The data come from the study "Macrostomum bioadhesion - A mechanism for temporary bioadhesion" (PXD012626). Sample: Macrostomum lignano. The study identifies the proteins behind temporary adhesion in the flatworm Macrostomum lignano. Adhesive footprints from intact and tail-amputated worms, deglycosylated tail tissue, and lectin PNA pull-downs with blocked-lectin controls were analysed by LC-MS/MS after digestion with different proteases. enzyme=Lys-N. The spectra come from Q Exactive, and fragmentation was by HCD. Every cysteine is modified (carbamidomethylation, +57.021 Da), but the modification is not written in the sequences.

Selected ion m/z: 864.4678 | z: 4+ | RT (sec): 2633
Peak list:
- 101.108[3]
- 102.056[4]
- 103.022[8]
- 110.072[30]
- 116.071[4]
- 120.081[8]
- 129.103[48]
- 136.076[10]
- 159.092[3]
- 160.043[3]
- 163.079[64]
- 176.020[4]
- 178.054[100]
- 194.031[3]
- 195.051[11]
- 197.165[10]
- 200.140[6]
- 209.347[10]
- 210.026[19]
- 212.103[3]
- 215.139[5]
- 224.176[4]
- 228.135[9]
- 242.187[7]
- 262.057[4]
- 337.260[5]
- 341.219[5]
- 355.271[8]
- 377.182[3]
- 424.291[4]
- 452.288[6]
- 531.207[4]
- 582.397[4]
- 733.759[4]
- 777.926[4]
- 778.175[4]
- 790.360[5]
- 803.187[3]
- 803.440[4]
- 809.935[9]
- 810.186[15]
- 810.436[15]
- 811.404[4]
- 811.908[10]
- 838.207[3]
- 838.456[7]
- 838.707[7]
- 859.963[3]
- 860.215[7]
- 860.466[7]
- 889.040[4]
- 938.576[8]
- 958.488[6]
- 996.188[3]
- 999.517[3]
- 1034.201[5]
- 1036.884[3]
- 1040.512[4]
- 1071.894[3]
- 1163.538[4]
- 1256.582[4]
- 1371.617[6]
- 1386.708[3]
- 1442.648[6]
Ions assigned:
* 1040.512 = y10
* 1256.582 = y12 +TD
* 1371.617 = y13 +D
* 1442.648 = y14 +A
* 790.360 = y15++ +H
* 1386.708 = y27++
* 958.488 = y28+++ +T
* 996.188 = y29+++ +L
* 1034.201 = y30+++ +N
* 1071.894 = y31+++ +I
* 242.187 = b2 +KL
* 355.271 = b3 +I
* 582.397 = b5 +NL
* 889.040 = b17++
* 938.576 = b18++ +V
* 733.759 = b21+++ +HAD
* 224.176 = b2-H2O
* 337.260 = b3-H2O
* 452.288 = b4-NH3
* 101.108 = a1
* 859.963 = precursor-H2O++++
* 860.215 = precursor-NH3++++
* 341.219 = internal LIN
* 102.056 = immonium E
* 110.072 = immonium H
* 860.466 = precursor-NH3++++ iso1
Candidate peptides:
#1 KLINLTGPNSIIGRSLVVHADTDDLGRGGHELS, fairly high, 90%
Error: +2.7 ppm; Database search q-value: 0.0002; Stretches of unproven order: K1-L2, G7-V17, T22-D23, D24-S33